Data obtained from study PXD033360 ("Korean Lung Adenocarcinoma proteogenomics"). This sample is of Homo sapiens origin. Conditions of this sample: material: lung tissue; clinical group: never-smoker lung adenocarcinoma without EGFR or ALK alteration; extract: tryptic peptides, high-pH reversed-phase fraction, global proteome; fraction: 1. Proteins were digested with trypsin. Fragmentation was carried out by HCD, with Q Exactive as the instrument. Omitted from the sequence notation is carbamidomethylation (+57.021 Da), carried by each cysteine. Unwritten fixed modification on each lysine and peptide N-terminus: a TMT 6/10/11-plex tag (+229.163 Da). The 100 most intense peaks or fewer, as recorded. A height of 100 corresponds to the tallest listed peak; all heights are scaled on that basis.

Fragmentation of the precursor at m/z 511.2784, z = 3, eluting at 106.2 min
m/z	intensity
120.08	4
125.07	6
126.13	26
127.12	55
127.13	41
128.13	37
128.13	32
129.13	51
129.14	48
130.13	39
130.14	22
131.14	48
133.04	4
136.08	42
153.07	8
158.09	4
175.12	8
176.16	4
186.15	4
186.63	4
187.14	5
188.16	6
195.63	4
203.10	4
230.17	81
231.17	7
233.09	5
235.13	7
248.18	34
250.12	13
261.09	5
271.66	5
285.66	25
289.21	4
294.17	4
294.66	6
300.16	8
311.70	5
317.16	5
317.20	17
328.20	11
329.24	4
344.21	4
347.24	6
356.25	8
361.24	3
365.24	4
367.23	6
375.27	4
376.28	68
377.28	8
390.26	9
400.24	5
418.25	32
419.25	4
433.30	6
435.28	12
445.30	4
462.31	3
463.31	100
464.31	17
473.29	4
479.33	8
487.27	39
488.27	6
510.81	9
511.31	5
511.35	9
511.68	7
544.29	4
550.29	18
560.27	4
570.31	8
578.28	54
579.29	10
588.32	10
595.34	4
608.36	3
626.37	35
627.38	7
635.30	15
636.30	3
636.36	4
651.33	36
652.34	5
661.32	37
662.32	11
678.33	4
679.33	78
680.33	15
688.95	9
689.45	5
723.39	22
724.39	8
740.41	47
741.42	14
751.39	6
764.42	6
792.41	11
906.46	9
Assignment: STCTINYSK [secure, 99%]
Molecular formula: C60[13C]8H112N14[15N]2O21S
Mass error: +1.0 ppm
Bonds covered: 8 of 8
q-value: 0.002
Protein match: Alpha-aminoadipic semialdehyde dehydrogenase (ALDH7A1, P49419)
Position in protein: 520-528
Protein's organism: Homo sapiens
Observed mass: 1530.813 Da
Fragment annotation: reporter = 126.13, reporter = 127.12, reporter = 127.13, reporter = 128.13, reporter = 128.13, reporter = 129.13, reporter = 129.14, reporter = 130.13, reporter = 130.14, reporter = 131.14, Imm-C(cam) = 133.04, Imm-Y = 136.08, whole tag = 230.17, whole tag isotope = 231.17, a1 = 289.21, b1 = 317.20, y1 = 376.28, y1 isotope = 377.28, a2 = 390.26, b2-H2O = 400.24, b2 = 418.25, b2 isotope = 419.25, y2-H2O = 445.30, y2 = 463.31, y2 isotope = 464.31, a3 = 550.29, b3-H2O = 560.27, b3 = 578.28, b3 isotope = 579.29, y3-H2O = 608.36, y3 = 626.37, y3 isotope = 627.38, a4 = 651.33, a4 isotope = 652.34, b4-H2O = 661.32, b4-H2O isotope = 662.32, b4 = 679.33, b4 isotope = 680.33, y4-NH3 = 723.39, y4-NH3 isotope = 724.39, y4 = 740.41, y4 isotope = 741.42, a5 = 764.42, b5 = 792.41, b6 = 906.46